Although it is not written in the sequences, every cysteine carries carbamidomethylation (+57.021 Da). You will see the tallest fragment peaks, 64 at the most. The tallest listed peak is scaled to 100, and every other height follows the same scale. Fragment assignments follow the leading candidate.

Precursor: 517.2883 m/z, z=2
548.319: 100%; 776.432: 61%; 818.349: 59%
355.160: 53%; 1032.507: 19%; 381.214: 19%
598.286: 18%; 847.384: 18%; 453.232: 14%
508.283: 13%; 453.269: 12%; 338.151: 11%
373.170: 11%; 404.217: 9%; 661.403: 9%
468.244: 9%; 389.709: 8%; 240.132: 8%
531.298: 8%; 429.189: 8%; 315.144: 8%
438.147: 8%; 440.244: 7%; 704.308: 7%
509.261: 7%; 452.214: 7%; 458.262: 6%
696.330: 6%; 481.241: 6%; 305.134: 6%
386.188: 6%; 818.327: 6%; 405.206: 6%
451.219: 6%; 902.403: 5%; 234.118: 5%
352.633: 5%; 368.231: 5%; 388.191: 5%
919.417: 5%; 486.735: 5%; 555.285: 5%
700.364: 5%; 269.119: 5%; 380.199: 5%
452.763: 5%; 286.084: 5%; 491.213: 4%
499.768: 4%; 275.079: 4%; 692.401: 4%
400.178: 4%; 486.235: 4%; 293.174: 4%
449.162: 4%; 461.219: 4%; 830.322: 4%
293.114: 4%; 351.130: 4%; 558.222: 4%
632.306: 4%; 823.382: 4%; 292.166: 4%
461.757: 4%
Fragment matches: 548.319 = y4, 661.403 = y5 +I, 776.432 = y6 +D, 452.763 = y7²⁺ +K, 373.170 = b3 +EKD, 531.298 = y4-NH3, 380.199 = y6-NH3²⁺, 240.132 = b2-H2O, 355.160 = b3-H2O, 468.244 = b4-H2O, 508.283 = precursor-H2O²⁺
Assignment: EKDIPYLR
Match confidence: firm, 98%
Error: +1.6 ppm | Neutral mass: 1032.562 Da

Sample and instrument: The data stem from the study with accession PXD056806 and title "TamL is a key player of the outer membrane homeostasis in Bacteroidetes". Sample species: Flavobacterium johnsoniae. The sample: medium: CYE medium. enzyme=trypsin. Instrument = timsTOF Pro.